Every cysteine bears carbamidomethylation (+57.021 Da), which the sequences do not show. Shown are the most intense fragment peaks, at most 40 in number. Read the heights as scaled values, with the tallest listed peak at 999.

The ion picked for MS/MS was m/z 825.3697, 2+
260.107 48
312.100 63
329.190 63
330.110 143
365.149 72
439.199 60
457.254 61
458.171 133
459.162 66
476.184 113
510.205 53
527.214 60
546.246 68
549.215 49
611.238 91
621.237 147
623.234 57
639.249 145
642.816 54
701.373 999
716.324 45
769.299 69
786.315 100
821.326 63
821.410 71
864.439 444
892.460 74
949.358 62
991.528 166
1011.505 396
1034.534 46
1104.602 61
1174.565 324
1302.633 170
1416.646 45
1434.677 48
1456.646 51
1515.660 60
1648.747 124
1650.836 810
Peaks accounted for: {"260.107": "internal-MQ", "329.190": "y3", "330.110": "b3-H2O", "439.199": "internal-QYF", "457.254": "y5", "458.171": "b4-H2O", "459.162": "b4-NH3", "476.184": "b4", "510.205": "internal-SMQY", "621.237": "b5-H2O", "639.249": "b5", "701.373": "y7", "769.299": "b6-NH3", "786.315": "b6", "864.439": "y8", "1011.505": "y9", "1174.565": "y10", "1302.633": "y11", "1416.646": "y12-NH3"}
Leading candidate: ESMQYFYPFGAGPR, 99%
Mods: none
Intensity explained: 62%
Bond coverage: 7 of 13
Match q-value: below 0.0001
Neutral mass: 1648.725 Da

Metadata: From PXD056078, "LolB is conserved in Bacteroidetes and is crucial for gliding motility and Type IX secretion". In terms of species, the sample is from Flavobacterium johnsoniae. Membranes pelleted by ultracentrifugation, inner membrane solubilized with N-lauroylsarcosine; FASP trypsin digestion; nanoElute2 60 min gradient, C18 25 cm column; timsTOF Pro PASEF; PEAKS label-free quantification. Protein digestion was performed with trypsin. The mass spectrometer was timsTOF Pro.